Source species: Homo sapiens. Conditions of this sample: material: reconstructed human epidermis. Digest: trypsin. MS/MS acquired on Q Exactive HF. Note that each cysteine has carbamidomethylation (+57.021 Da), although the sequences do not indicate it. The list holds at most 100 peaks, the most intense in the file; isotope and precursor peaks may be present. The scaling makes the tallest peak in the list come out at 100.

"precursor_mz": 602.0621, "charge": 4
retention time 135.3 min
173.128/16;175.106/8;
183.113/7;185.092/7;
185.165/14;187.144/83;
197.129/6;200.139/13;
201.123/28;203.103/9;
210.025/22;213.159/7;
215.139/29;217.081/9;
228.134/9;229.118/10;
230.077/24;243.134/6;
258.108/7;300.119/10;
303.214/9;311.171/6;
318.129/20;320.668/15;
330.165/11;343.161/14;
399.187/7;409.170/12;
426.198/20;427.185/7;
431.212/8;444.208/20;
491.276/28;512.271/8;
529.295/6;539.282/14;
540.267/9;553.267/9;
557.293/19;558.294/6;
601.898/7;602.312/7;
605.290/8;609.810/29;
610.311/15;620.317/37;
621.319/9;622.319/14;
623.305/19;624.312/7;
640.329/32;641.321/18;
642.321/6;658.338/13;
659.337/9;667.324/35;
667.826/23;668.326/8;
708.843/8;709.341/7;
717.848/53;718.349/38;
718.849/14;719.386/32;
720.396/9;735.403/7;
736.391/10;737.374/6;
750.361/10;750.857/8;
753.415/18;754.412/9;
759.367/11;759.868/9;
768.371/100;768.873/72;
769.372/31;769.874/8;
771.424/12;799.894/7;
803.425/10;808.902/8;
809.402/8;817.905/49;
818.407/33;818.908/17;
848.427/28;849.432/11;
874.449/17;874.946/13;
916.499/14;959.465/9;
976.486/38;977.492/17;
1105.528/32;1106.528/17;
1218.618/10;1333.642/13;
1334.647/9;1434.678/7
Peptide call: TLDNLTIVTTDLEQEVEGMRK
Est. probability: 0.99
Mods: none
Formula: C101H173N27O38S
Theoretical neutral mass: 2404.2156 Da
Intensity explained: 86%
Backbone bonds with an ion: 17 of 20
Protein: Keratin, type I cytoskeletal 23 (KRT23, Q9C075)
Position in protein: 181-201
Organism: Homo sapiens
Neutral mass: 2404.219 Da
Order taken from the database: T1-L2, G18-M19, R20-K21
Explained peaks:
internal VT-CO	173.128
internal TT-CO	175.106
internal VT-H2O	183.113
internal TT-H2O	185.092
internal IV-CO	185.165
a2	187.144
b2-H2O	197.129
internal NL-CO	200.139
internal VT	201.123
internal TT	203.103
internal IV	213.159
b2	215.139
internal TD	217.081
internal NL	228.134
internal LD	229.118
internal DN	230.077
internal LE	243.134
internal EQ	258.108
internal TTD-H2O	300.119
y2	303.214
internal TTD	318.129
b3	330.165
internal LDN	343.161
b4-H2O	426.198
b4-NH3	427.185
internal TTDL	431.212
b4	444.208
y4	491.276
a5	529.295
b5-H2O	539.282
b5-NH3	540.267
y9 2+	553.267
b5	557.293
b5 isotope	558.294
y10 2+	609.810
y10 2+ isotope	610.311
y5	620.317
y5 isotope	621.319
b6-H2O	640.329
b6	658.338
b6 isotope	659.337
y11 2+	667.324
y11 2+ isotope	667.826
y11 2+ 2nd isotope	668.326
y12-H2O 2+	708.843
y12-H2O 2+ isotope	709.341
y12 2+	717.848
y12 2+ isotope	718.349
y12 2+ 2nd isotope	718.849
y6	719.386
b7-H2O	753.415
b7-H2O isotope	754.412
y13-H2O 2+	759.367
y13-H2O 2+ isotope	759.868
y13 2+	768.371
y13 2+ isotope	768.873
y13 2+ 2nd isotope	769.372
y13 2+ 3rd isotope	769.874
b7	771.424
y14-H2O 2+	808.902
y14-H2O 2+ isotope	809.402
y14 2+	817.905
y14 2+ isotope	818.407
y14 2+ 2nd isotope	818.908
y7	848.427
y7 isotope	849.432
y15 2+	874.449
y15 2+ isotope	874.946
y8-NH3	959.465
y8	976.486
y8 isotope	977.492
y9	1105.528
y9 isotope	1106.528
y10	1218.618
y11	1333.642
y11 isotope	1334.647
y12	1434.678